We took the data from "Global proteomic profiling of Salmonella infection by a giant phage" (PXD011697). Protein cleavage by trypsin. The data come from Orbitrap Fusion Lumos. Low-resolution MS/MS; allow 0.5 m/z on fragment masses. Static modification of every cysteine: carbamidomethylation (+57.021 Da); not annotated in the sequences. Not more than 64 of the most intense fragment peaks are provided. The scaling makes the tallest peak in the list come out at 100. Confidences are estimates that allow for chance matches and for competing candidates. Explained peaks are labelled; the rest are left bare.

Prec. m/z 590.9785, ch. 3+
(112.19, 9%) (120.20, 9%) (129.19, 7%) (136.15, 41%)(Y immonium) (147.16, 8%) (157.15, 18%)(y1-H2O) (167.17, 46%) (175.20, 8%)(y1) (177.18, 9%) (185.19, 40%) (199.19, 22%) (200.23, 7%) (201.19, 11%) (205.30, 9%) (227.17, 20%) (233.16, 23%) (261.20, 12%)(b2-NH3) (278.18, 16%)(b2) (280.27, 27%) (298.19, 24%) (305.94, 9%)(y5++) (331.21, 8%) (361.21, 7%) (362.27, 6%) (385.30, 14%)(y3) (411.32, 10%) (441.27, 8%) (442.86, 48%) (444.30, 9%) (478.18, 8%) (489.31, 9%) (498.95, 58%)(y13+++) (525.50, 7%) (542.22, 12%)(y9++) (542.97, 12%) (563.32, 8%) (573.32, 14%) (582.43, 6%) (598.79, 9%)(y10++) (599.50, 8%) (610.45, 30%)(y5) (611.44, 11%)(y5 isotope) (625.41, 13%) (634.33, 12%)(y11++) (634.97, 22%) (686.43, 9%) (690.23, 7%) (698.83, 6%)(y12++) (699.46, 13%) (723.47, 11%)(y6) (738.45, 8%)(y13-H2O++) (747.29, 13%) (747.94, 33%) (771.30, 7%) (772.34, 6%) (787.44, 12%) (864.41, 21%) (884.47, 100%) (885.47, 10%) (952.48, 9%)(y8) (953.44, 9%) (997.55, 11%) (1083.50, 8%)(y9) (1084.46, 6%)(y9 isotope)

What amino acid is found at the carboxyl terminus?
Arginine, symbol R.

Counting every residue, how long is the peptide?
Its length is 15 residues.

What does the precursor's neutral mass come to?
1769.914 Da, i.e. (m/z − 1.00728) × 3.

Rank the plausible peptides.
YNPEALMNDLPKPLR
Estimated confidence: 99%
Other possibilities: nothing close

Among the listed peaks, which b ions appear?
b2.

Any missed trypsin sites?
It has none.

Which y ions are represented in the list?
y1, y3, y5, y6, y8, y9, y10, y11, y12 and y13.

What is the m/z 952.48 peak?
The annotation at m/z 952.48 is y8, which stands for the last 8 residues (NDLPKPLR), charge 1+.